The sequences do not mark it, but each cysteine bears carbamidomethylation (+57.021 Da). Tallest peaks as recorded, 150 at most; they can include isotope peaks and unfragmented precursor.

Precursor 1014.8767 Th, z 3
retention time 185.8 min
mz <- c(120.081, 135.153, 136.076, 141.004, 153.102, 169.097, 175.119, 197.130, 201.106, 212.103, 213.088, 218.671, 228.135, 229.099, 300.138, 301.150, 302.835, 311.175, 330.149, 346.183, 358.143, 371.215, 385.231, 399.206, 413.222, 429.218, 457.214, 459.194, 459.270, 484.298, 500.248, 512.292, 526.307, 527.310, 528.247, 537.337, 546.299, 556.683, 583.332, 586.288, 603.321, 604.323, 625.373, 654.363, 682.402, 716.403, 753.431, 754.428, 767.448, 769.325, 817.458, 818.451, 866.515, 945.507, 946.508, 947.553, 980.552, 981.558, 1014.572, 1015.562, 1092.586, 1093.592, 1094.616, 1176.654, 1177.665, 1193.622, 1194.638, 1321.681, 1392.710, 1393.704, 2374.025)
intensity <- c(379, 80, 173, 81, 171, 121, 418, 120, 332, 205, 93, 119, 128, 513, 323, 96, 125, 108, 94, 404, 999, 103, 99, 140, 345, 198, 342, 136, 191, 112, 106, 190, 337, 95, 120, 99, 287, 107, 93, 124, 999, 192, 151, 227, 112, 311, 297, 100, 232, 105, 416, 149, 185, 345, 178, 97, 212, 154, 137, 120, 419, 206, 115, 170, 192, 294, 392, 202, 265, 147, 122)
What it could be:
1) VPAMLLGALNLTPMEVAQTFQTIGSLGNR 0.99
Calculated mass: 3041.6042 Da | Precursor mass error: +1.3 ppm | Share of listed intensity explained: 75% | Cleavages seen: 20 of 28 | Protein: Penicillin-binding protein 1B (mrcB, B4EUE0) | Residues: 556-584 | Precursor neutral mass: 3041.608 Da
Ion assignments: 120.08 = immonium F, 169.10 = internal PA, 175.12 = y1, 197.13 = b2, 201.11 = internal PM-CO, 228.14 = internal LN, 229.10 = internal PM, 300.14 = internal PAM, 301.15 = internal AQT, 330.15 = internal TPM, 346.18 = y3, 358.14 = internal PME, 399.21 = b4, 413.22 = internal PAML, 457.21 = internal PMEV, 459.19 = internal TPME, 459.27 = y4, 484.30 = a5, 512.29 = b5, 526.31 = internal PAMLL, 527.31 = internal PAMLL M+1, 528.25 = internal PMEVA, 546.30 = y5, 586.29 = y6-NH3, 603.32 = y6, 604.32 = y6 M+1, 625.37 = b6, 682.40 = b7, 716.40 = y7, 753.43 = b8, 754.43 = b8 M+1, 817.46 = y8, 866.52 = b9, 945.51 = y9, 946.51 = y9 M+1, 980.55 = b10, 981.56 = b10 M+1, 1092.59 = y10, 1093.59 = y10 M+1, 1177.67 = b12-NH3, 1193.62 = y11, 1321.68 = y12, 1392.71 = y13, 1393.70 = y13 M+1

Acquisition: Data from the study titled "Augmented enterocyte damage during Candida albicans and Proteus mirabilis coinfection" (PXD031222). Species in the dataset: Candida albicans and Proteus mirabilis HI4320. The sample: strain: HI4320; medium: KBM cell culture medium; treatment: none (unconditioned medium); time: 5 h. Enzyme: trypsin. Mass spectrometer used: Q Exactive HF.